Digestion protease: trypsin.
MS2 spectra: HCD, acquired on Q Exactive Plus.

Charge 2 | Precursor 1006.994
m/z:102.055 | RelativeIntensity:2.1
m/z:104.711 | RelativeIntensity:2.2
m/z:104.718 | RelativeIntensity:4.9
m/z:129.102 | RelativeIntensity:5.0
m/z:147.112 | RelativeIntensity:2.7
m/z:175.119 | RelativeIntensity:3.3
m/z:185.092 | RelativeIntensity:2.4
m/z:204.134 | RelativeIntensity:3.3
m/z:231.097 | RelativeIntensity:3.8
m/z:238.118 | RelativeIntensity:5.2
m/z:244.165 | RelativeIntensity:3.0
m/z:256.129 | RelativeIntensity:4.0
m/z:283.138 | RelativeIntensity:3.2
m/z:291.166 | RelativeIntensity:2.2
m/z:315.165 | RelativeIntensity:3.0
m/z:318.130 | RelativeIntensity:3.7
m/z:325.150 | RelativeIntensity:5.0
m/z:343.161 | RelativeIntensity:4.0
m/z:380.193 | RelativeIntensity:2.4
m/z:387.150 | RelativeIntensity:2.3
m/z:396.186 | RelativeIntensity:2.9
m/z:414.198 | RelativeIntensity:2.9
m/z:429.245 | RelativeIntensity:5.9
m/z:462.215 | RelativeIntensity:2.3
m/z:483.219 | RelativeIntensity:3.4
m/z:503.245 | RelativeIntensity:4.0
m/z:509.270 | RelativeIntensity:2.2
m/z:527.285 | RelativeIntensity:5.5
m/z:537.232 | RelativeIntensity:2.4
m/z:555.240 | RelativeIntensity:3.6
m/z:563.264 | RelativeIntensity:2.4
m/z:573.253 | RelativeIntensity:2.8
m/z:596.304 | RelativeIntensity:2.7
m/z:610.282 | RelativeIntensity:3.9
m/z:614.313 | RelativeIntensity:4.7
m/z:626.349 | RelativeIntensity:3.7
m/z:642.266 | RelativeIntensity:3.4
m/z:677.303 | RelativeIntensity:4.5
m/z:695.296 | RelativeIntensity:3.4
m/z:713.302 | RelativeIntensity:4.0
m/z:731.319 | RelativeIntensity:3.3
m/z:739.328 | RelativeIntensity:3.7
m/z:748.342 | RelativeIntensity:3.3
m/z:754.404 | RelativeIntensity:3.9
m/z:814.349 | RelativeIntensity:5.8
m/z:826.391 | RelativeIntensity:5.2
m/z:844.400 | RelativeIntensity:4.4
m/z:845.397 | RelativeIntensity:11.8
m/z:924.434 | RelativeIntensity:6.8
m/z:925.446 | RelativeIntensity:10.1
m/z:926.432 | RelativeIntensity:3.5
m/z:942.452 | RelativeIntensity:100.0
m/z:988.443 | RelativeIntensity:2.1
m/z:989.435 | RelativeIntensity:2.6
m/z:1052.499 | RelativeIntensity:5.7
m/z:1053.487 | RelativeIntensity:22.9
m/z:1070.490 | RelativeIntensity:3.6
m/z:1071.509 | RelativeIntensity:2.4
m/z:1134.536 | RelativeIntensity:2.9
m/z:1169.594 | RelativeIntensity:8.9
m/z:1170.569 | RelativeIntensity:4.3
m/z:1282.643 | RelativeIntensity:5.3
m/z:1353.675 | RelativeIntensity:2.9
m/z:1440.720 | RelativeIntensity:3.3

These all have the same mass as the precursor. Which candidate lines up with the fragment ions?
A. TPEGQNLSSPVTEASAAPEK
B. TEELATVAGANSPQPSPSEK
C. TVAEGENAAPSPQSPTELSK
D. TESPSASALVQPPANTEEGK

Which one? D, TESPSASALVQPPANTEEGK. Totals of matched b and y ions: 1 for A, 2 for B, 1 for C and 17 for D.

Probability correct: 99%
What each peak is: y9 at 942.452 | y10-NH3 at 1053.487 | y8 at 845.397 | b10-H2O at 925.446 | y11 at 1169.594 | y9-H2O at 924.434 | y10-H2O at 1052.499 | y12 at 1282.643 | b9-H2O at 826.391 | int. PSA-H2O at 238.118 | y1-H2O at 129.102 | y6 at 677.303 | b9 at 844.400 | int. PSA at 256.129 | b8-H2O at 713.302 | int. SPSA at 343.161 | int. PPANTE at 610.282 | b2 at 231.097 | b3 at 318.130 | b6-H2O at 555.240 | b7-H2O at 642.266 | y2 at 204.134 | y14 at 1440.720 | b8 at 731.319 | y7 at 748.342 | int. PAN at 283.138 | y3-H2O at 315.165 | y13 at 1353.675 | int. PSASA at 414.198 | b6 at 573.253 | y1 at 147.112 | int. PPAN at 380.193 | int. SP at 185.092 | y5 at 563.264 | y4 at 462.215 | imm(E) at 102.055